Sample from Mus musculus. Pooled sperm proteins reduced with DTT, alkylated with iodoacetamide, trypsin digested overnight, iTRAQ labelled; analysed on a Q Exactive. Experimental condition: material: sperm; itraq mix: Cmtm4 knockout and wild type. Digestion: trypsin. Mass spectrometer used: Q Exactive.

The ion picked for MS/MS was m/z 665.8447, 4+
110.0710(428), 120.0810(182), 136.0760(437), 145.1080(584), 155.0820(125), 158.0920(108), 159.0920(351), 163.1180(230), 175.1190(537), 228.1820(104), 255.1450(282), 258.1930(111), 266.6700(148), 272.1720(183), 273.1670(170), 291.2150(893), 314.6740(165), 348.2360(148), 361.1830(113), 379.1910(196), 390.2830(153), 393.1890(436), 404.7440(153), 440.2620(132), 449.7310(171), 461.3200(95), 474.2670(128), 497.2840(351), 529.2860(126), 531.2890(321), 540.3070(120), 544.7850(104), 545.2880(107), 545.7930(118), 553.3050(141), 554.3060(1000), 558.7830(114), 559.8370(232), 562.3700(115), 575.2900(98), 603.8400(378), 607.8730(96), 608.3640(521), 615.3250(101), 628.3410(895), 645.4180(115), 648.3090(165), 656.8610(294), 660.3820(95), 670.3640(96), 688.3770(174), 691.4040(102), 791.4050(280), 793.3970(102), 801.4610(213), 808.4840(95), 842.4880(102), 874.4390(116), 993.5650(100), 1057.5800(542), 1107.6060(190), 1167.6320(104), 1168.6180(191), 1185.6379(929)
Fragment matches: 175.1190 = y1 +R, 361.1830 = y3 +AD, 474.2670 = y4 +I, 531.2890 = y5 +G, 628.3410 = y6 +P, 314.6740 = y6 2+, 791.4050 = y7 +Y, 266.6700 = b2 2+ +[+144.1021]-K[+144.1021]D, 645.4180 = b3 +L, 808.4840 = b4 +Y, 404.7440 = b4 2+, 440.2620 = b5 2+ +A, 993.5650 = b6 +N, 497.2840 = b6 2+, 1107.6060 = b7 +N, 554.3060 = b7 2+, 603.8400 = b8 2+ +V, 660.3820 = b9 2+ +L, 158.0920 = y1-NH3, 874.4390 = y8-CH4SO, 545.7930 = b7-NH3 2+, 136.0760 = immonium Y, 145.1080 = tag ion
Peptide: [+144.1021]-K[+144.1021]DLYANNVLSGGTTM[+15.9949]YPGIADR (almost certain, 99%)
Modified residues: an iTRAQ 4-plex tag on the N-terminus, an iTRAQ 4-plex tag on K1 and oxidation on M15
Calculated monoisotopic mass: 2659.3519 Da
Precursor error: -0.8 ppm
Measured neutral mass: 2659.350 Da